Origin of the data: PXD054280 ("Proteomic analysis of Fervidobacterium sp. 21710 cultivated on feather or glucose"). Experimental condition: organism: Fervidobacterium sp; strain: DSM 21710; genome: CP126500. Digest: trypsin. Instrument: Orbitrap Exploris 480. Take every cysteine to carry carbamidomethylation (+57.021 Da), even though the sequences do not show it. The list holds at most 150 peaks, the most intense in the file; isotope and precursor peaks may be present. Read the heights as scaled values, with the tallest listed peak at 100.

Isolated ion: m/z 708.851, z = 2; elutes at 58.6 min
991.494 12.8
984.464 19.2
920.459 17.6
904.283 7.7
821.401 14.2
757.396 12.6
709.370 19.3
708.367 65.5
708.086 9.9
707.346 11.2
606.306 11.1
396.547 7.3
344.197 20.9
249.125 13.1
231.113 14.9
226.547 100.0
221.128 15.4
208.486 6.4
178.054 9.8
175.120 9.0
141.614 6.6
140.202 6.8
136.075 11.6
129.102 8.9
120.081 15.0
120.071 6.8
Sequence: FTIAYNTGNLM[Oxidation]R
Est. probability: 0.45
Next best: FTLAYNTGNLM[Oxidation]R, 0.45
Neutral mass: 1415.687 Da
Labelled peaks (first sequence): y1 = 175.12, y5 = 606.31, y7 = 821.40, y8 = 984.46, b2 = 249.13, y7-CH4SO = 757.40, y8-CH4SO = 920.46, b2-H2O = 231.11, b3-H2O = 344.20, a2 = 221.13, imm F = 120.08, imm Y = 136.08